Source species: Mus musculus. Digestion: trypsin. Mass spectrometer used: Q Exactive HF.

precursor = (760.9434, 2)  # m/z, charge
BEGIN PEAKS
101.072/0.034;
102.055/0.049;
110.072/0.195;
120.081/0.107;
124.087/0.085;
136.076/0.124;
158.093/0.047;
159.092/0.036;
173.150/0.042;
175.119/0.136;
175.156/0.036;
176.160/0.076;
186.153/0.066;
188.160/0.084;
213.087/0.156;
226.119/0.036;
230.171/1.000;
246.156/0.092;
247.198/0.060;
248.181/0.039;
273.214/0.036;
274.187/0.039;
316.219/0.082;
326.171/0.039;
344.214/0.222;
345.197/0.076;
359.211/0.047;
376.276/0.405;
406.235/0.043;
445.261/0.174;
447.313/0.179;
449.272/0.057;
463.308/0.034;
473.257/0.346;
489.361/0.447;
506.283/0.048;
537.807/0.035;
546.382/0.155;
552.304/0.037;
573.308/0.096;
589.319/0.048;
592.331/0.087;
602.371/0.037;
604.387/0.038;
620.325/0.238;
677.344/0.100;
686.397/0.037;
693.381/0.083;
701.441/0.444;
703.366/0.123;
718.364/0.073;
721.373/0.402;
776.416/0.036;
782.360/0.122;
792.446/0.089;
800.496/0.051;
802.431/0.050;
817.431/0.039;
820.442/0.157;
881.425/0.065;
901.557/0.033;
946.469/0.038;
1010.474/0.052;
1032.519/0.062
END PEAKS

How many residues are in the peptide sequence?
Residues: 9.

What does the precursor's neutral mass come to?
1519.872 Da = 2 × (m/z − 1.00728).

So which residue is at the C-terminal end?
K (lysine).

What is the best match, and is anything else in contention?
[TMT6plex]-NEFTVPDLK[TMT6plex]
Conf.: high

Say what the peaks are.
376.276 (y1), 489.361 (y2), 604.387 (y3), 701.441 (y4), 901.557 (y6), 344.214 (b1), 473.257 (b2), 620.325 (b3), 721.373 (b4), 820.442 (b5), 1032.519 (b7), 703.366 (b4-H2O), 802.431 (b5-H2O), 316.219 (a1), 445.261 (a2), 592.331 (a3), 693.381 (a4), 792.446 (a5), 213.087 (int. PD), 326.171 (int. PDL), 102.055 (imm(E)), 120.081 (imm(F)), 230.171 (cleaved tag)

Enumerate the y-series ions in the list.
y1, y2, y3, y4 and y6.

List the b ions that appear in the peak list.
b1, b2, b3, b4, b5 and b7.

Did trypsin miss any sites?
No.

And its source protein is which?
Titin (Ttn, A2ASS6), residues 31189 to 31197.